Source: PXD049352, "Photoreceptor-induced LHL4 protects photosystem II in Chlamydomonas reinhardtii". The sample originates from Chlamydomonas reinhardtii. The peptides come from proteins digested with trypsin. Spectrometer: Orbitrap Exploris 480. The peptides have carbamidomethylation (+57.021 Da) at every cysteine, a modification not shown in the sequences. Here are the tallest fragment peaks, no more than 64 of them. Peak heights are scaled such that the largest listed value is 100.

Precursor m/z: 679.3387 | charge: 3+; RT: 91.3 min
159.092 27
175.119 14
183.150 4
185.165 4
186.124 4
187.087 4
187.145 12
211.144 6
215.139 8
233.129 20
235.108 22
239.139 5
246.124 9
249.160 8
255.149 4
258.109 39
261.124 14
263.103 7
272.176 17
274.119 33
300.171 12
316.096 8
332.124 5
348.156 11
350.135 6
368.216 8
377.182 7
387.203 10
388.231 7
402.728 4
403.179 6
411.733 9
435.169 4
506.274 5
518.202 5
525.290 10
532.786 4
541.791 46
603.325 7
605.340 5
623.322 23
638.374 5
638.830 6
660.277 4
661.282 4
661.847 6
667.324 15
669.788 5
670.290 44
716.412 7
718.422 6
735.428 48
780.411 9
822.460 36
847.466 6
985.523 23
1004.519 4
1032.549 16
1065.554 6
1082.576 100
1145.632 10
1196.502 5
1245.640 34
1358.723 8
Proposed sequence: AADFSWIYPYSPLHNVR
Certainty: 99%
Next best: nothing close
PTMs: none; Chemical formula: C97H134N24O25; Theoretical neutral mass: 2034.9952 Da; Precursor error: -0.5 ppm; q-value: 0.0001; Measured neutral mass: 2034.994 Da; Residues the ladder does not order: A1-D3, F4-W6, N15-V16
What each peak is: 159.092 immonium W | 175.119 y1 | 183.150 internal-PL-CO | 211.144 internal-PL | 233.129 internal-YP-CO | 235.108 internal-FS | 246.124 internal-SW-CO | 258.109 b3 | 261.124 internal-YP | 263.103 internal-DF | 272.176 internal-WI-CO | 274.119 internal-SW | 300.171 internal-WI | 332.124 internal-DFS-H2O | 348.156 internal-PYS | 350.135 internal-DFS | 368.216 y6 2+ | 387.203 internal-SWI | 388.231 y3 | 402.728 y7-H2O 2+ | 411.733 y7 2+ | 525.290 y4 | 532.786 y9-H2O 2+ | 541.791 y9 2+ | 623.322 y10 2+ | 638.374 y5 | 660.277 b6-H2O | 735.428 y6 | 822.460 y7 | 985.523 y8 | 1065.554 y9-NH3 | 1082.576 y9 | 1245.640 y10 | 1358.723 y11